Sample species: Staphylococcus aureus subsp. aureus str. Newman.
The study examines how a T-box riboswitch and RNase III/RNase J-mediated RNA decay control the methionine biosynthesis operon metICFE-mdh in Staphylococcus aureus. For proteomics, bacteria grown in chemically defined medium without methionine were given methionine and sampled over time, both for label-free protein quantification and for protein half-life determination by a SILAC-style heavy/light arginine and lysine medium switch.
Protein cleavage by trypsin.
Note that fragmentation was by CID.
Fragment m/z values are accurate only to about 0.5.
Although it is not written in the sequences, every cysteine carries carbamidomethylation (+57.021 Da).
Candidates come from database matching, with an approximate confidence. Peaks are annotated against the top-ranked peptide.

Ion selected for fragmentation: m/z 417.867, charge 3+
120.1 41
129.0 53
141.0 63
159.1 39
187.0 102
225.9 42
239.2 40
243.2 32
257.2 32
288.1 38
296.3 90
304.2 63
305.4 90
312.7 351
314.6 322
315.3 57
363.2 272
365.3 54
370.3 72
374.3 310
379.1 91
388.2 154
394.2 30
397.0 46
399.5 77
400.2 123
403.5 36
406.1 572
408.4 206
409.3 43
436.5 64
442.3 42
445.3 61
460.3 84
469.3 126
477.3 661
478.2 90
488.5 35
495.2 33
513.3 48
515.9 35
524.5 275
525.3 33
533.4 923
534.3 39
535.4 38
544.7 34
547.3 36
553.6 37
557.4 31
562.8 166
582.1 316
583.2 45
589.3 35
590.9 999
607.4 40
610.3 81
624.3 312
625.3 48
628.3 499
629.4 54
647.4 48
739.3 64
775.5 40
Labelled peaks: 363.2 is y3 +SEK, 477.3 is y4 +N, 624.3 is y5 +F, 312.7 is y5(2+), 739.3 is y6 +D, 370.3 is y6(2+), 469.3 is y8(2+) +PT, 533.4 is y9(2+) +K, 590.9 is y10(2+) +D, 187.0 is b2 +AD, 315.3 is b3 +K, 513.3 is b5 +PT, 257.2 is b5(2+), 628.3 is b6 +D, 314.6 is b6(2+), 775.5 is b7 +F, 388.2 is b7(2+), 445.3 is b8(2+) +N, 524.5 is y9-H2O(2+), 610.3 is b6-H2O, 379.1 is b7-H2O(2+), 159.1 is a2, 460.3 is y8-H2O(2+) or y4-NH3, 120.1 is imm(F), 478.2 is y4 iso1, 625.3 is y5 iso1, 629.4 is b6 iso1
Putative peptide: ADKPTDFNSEK 99%
Mods: none | Calculated monoisotopic mass: 1250.5779 Da | Explained intensity: 65% | Bonds covered: 7 of 10 | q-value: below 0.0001 | Organism: Staphylococcus aureus | Order not fixed by the main ion series: P4-T5, S9-K11